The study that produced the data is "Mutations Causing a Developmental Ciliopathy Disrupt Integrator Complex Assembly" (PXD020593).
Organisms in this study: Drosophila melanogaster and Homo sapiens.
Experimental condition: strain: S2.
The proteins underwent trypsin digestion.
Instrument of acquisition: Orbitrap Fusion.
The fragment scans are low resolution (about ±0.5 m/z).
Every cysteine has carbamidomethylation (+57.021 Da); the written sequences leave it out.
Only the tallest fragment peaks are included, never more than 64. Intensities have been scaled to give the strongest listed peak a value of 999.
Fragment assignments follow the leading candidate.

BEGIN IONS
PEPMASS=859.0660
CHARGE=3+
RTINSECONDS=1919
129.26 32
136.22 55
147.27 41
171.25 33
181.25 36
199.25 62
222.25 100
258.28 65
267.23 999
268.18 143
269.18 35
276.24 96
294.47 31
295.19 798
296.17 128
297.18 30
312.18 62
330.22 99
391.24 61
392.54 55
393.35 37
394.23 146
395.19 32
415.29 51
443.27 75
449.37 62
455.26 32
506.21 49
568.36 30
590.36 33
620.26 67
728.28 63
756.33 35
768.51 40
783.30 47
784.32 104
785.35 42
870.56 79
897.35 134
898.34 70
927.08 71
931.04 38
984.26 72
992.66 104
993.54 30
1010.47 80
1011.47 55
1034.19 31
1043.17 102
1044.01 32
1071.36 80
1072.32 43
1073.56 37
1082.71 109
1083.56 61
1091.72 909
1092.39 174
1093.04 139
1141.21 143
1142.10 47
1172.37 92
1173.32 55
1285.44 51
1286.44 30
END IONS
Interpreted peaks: a2+ 267.23 | y19++ 1091.72 | b2+ 295.19 | b3+ 394.23 | y20++ 1141.21 | b19++ 1093.04 | y7+ 897.35 | y19-H2O++ 1082.71 | y17++ 992.66 | y18++ 1043.17 | y2+ 276.24 | y10+ 1172.37 | y9+ 1071.36 | y15++ 870.56 | y16++ 927.08 | y7+ isotope 898.34 | y5+ 620.26 | y7++ 449.37 | y3+ 391.24 | y10+ isotope 1173.32 | Imm-Y 136.22 | y11+ 1285.44 | y4+ 506.21 | y6+ 783.30 | y9+ isotope 1072.32 | y1+ 147.27 | y13++ 768.51 | b3+ isotope 395.19 | y11+ isotope 1286.44
Peptide call: MYVPTMIFGHLLTSSNYNDDEK
Probability: 0.99
Modifications: none; Chemical formula: C114H171N27O37S2; Explained intensity: 69%; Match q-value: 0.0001; Protein match: DNA topoisomerase 2 (Top2, P15348); Protein positions: 116-137